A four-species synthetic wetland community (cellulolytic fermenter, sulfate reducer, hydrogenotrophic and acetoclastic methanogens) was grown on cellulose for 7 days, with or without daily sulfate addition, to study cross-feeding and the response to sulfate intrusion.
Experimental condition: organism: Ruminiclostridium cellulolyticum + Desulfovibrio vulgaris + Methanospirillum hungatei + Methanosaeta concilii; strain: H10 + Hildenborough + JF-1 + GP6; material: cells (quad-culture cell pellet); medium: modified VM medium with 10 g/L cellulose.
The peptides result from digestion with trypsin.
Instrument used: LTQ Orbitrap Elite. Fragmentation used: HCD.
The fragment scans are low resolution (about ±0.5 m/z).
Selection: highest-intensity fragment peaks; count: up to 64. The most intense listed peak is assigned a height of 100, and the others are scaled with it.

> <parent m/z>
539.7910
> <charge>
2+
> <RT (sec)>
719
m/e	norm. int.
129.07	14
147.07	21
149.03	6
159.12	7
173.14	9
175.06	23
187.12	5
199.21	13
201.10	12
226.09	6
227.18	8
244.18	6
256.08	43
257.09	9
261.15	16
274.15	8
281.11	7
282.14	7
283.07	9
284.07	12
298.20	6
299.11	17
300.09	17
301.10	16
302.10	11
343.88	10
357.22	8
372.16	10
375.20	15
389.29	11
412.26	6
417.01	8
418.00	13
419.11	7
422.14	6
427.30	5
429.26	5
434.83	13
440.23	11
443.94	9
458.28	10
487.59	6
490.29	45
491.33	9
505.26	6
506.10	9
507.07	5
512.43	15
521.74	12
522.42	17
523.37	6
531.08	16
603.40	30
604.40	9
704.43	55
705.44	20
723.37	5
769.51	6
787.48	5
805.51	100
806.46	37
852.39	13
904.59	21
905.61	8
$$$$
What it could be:
#1 SSVTTITQNK (confidence 99%)
PTMs: none
Calculated mass: 1077.5666 Da
Matched intensity: 58%
Bond coverage: 7 of 9
Protein match: Uncharacterized protein (Ccel_3122, B8I087)
Organism: Ruminiclostridium cellulolyticum
Precursor neutral mass: 1077.567 Da
Residues whose order the peaks leave open: N9-K10
Matched peaks: a(2) or y(1) = 147.07, b(2) = 175.06, y(2)-17 = 244.18, b(3)-18 = 256.08, y(2) = 261.15, b(3) = 274.15, b(4)-18 = 357.22, y(3)-17 = 372.16, b(4) = 375.20, y(3) = 389.29, b(5)-18 = 458.28, y(4) = 490.29, y(4) M+1 = 491.33, prec-18^2+ = 531.08, y(5) = 603.40, y(5) M+1 = 604.40, y(6) = 704.43, y(6) M+1 = 705.44, y(7)-18 = 787.48, y(7) = 805.51, y(7) M+1 = 806.46, y(8) = 904.59, y(8) M+1 = 905.61